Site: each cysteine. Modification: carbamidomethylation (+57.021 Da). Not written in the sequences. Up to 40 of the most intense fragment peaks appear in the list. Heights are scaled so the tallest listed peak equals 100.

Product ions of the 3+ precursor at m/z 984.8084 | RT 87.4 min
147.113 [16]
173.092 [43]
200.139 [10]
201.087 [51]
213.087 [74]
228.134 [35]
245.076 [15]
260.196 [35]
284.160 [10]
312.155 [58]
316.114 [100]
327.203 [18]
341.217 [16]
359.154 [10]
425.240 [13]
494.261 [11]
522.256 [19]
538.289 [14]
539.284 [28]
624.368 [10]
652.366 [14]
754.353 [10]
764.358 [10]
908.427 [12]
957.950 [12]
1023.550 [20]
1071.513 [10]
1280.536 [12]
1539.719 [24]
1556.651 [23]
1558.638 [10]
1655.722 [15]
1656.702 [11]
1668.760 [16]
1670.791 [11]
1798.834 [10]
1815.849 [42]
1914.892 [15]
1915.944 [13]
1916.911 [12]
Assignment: AEDAPDVLNLVFESAENDRISEYDLK [good]
PTMs: none | Chemical formula: C128H198N32O48 | Precursor mass error: -0.1 ppm | Matched intensity: 80% | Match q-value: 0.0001 | Source protein: DNA sliding clamp PCNA (MMYC01_204287, A0A175W3Y5) | Protein positions: 92-117 | Protein's organism: Madurella mycetomatis
Labelled peaks: 147.113 y1 | 173.092 a2 | 200.139 int. LN-28 | 201.087 b2 | 213.087 int. PD | 228.134 int. LN | 245.076 int. ED | 260.196 y2 | 312.155 int. PDV | 316.114 b3 | 327.203 int. VLN | 341.217 int. LNL | 425.240 int. PDVL | 538.289 y4 | 539.284 int. PDVLN | 652.366 int. PDVLNL | 754.353 y6 | 908.427 y15^2+ | 957.950 y16^2+ | 1023.550 y8 | 1071.513 y18^2+ | 1539.719 y13 | 1668.760 y14 | 1798.834 y15-17 | 1815.849 y15 | 1914.892 y16

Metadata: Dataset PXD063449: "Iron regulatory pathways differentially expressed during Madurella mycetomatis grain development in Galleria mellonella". The sample derives from Madurella mycetomatis. Sample details: strain: MM55; material: mycelia; treatment: iron limitation; time: 7 days; medium: iron-deplete yeast nitrogen base with glucose and glutamine, pH 6.5; extract: SDS lysate, FASP tryptic digest. Enzyme used for proteolysis: trypsin. MS/MS on Q Exactive, fragmentation by HCD.